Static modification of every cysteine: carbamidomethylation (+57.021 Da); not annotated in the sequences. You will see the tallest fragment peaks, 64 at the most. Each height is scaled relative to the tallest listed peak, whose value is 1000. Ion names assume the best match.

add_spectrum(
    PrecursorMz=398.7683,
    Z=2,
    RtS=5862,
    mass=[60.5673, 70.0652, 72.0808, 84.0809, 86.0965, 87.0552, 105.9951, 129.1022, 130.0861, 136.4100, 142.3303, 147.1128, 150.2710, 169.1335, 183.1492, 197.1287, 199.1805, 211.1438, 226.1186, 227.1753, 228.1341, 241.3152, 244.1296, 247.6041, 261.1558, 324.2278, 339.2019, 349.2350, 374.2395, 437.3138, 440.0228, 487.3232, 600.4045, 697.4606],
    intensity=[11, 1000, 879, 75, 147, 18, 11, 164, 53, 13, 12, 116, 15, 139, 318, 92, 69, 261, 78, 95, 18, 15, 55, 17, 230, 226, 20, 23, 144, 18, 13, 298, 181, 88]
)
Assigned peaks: [(147.1128, "y1"), (261.1558, "y2"), (374.2395, "y3"), (487.3232, "y4"), (600.4045, "y5"), (697.4606, "y6"), (349.2350, "y6++"), (197.1287, "b2"), (129.1022, "y1-H2O"), (130.0861, "y1-NH3"), (244.1296, "y2-NH3"), (169.1335, "a2"), (183.1492, "int PL-CO"), (199.1805, "int LL-CO"), (211.1438, "int PL"), (227.1753, "int LL"), (228.1341, "int IN"), (324.2278, "int PLL"), (437.3138, "int PLLI"), (70.0652, "immonium P"), (72.0808, "immonium V"), (84.0809, "immonium K-NH3"), (86.0965, "immonium L/I"), (87.0552, "immonium N")]
Best candidate: VPLLINK, 0.99
Formula: C38H69N9O9; Order not shown by the fragments: none

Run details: The sample: organism: Helicobacter pylori. Proteolysis: trypsin.